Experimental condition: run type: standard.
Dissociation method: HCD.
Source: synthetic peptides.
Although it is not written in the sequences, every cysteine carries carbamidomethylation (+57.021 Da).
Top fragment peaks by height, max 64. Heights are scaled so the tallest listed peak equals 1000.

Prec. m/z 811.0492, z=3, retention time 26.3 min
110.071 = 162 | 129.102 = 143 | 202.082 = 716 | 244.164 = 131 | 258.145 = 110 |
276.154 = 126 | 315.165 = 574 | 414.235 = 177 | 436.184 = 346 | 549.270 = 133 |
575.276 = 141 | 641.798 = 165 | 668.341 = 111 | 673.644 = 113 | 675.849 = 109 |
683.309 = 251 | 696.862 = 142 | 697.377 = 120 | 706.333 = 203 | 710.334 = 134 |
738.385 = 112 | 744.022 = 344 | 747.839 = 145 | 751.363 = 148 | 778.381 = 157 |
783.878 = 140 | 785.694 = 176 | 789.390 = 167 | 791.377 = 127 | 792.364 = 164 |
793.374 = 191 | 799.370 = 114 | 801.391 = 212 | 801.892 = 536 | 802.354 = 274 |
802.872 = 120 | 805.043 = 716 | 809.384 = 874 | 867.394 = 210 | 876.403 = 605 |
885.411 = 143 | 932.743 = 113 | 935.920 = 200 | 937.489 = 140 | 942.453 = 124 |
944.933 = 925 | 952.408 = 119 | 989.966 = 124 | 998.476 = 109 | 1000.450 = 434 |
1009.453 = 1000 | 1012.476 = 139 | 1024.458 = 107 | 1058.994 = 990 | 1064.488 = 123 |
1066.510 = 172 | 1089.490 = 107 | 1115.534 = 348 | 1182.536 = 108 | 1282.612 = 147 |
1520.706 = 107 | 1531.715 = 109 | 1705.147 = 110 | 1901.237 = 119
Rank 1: SNLVEHGQFHTDEKPYICEK (firm, 99%)
Formula: C106H159N29O35S
Error: -0.7 ppm
Cleavages seen: 14 of 19
Order not shown by the fragments: S1-N2, G7-Q8, T11-D12, P15-Y16, E19-K20
Fragment annotation: y16++ = 1009.453; y17++ = 1058.994; y15++ = 944.933; y6+ = 809.384; prec-H2O+++ = 805.043; b2+ = 202.082; y14++ = 876.403; b3+ = 315.165; y16-H2O++ = 1000.450; y18++ = 1115.534; y3+ = 436.184; y18+++ = 744.022; b12++ = 683.309; y14-H2O++ = 867.394; y17+++ = 706.333; y15-H2O++ = 935.920; b4+ = 414.235; y8+ = 1066.510; y10++ = 641.798; y6-NH3+ = 792.364; H immonium = 110.071; y10+ = 1282.612; b13++ = 747.839; y1-H2O+ = 129.102; b10++ = 575.276; y12++ = 783.878; y7+ = 937.489; b9+ = 1012.476; y11++ = 710.334; y4+ = 549.270; y6-H2O+ = 791.377; y2+ = 276.154; b17-NH3++ = 989.966; b14-H2O++ = 802.872; y2-H2O+ = 258.145; b17++ = 998.476